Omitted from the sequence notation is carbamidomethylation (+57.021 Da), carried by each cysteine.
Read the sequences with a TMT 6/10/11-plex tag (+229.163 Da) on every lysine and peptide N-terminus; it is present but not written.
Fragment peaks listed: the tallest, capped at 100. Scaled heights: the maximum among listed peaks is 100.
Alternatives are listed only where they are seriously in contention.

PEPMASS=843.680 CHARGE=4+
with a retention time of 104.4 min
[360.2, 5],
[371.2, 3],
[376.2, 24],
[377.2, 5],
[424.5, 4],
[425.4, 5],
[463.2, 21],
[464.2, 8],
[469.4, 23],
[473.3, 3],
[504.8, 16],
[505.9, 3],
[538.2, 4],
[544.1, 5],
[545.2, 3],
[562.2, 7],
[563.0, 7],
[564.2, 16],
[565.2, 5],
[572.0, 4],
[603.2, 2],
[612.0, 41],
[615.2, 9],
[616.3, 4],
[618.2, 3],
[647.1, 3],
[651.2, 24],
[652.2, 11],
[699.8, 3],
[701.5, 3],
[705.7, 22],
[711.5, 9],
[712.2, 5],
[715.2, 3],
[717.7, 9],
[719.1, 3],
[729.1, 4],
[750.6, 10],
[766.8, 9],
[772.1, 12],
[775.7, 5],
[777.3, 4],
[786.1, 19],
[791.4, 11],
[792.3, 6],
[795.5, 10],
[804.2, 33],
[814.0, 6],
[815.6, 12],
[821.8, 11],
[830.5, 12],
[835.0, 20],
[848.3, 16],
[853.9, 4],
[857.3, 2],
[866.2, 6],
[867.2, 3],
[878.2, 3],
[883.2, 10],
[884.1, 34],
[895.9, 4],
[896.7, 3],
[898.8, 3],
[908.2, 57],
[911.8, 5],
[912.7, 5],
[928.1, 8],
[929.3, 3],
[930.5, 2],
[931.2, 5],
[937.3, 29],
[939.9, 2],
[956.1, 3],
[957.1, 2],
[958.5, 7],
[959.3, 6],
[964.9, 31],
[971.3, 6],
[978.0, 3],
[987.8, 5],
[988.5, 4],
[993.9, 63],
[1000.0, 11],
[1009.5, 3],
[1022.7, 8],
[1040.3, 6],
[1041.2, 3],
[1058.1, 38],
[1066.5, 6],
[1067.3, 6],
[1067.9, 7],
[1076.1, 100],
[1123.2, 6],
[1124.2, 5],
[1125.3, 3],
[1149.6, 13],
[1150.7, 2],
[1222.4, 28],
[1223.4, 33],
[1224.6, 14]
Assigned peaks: y1+ = 376.2, y1+ M+1 = 377.2, y2+ = 463.2, y2+ M+1 = 464.2, b7++ = 504.8, y3+ = 564.2, y3+ M+1 = 565.2, y8++ or b9++ = 612.0, b3+ = 618.2, y4+ = 651.2, y4+ M+1 = 652.2, y10++ = 711.5, b4+ = 719.1, b12++ = 791.4, y12++ = 804.2, y13-H2O++ = 830.5, b5-H2O+ or b13++ = 848.3, b5+ = 866.2, b5+ M+1 = 867.2, b14++ = 883.2, y14++ = 895.9, b6+ = 937.3, b19++ = 1149.6
Candidate: ECVTFAADVPVYIAGQQAFFNYSTSK
Estimated confidence: high
Formula: C149[13C]8H233N33[15N]2O45S
Share of listed intensity explained: 28%
Bonds covered: 13 of 25
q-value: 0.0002
Protein match: Heterogeneous nuclear ribonucleoprotein L-like (Hnrnpll, Q921F4)
Organism: Mus musculus
Neutral mass: 3370.691 Da
Order taken from the database: E1-V3, D8-Y12, I13-A14, G15-Q16, Q17-F19, F20-Y22

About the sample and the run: The sample derives from Mus musculus. The sample was digested using trypsin. Precursors were fragmented using CID. Fragment masses are of low resolution, good to about 0.5 m/z.